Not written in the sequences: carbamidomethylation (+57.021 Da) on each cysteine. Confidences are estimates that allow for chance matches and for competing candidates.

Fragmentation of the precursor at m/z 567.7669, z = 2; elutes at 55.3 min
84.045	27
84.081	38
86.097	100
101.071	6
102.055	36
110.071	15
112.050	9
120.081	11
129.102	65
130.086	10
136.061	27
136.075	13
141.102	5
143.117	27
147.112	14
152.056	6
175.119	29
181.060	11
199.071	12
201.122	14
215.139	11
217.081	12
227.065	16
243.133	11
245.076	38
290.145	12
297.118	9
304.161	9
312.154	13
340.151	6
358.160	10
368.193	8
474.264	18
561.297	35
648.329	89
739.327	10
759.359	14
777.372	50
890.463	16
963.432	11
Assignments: y1 = 175.119; y2 = 304.161; y4 = 474.264; y5 = 561.297; y6 = 648.329; y7 = 777.372; y8 = 890.463; b2 = 245.076; b3 = 358.160; y7-H2O = 759.359; b2-H2O = 227.065; b3-H2O = 340.151; a1 = 102.055; a2 = 217.081; internal-LE-CO = 215.139; internal-LE = 243.133; imm(E-H2O) = 84.045; imm(L/I) = 86.097
Best hit: EDLESSGLQ(deam)R
Estimated probability: 0.99
Lower-ranked matches: none
Theoretical neutral mass: 1133.5200 Da | Explained intensity: 60% | Backbone bonds with an ion: 7 of 9 | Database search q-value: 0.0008 | Neutral mass: 1133.519 Da | Residues whose order the peaks leave open: E1-D2, G7-L8

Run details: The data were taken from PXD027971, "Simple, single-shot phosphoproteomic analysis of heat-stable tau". Organisms in this study: Macaca mulatta and Rattus norvegicus. The sample: material: dorsolateral prefrontal cortex; time: 19.5 years of age; age group: aged, low tau phosphorylation; extract: heat-stable fraction, TiO2 phosphopeptide enrichment. Enzyme used for proteolysis: trypsin. Mass spectrometer used: Q Exactive.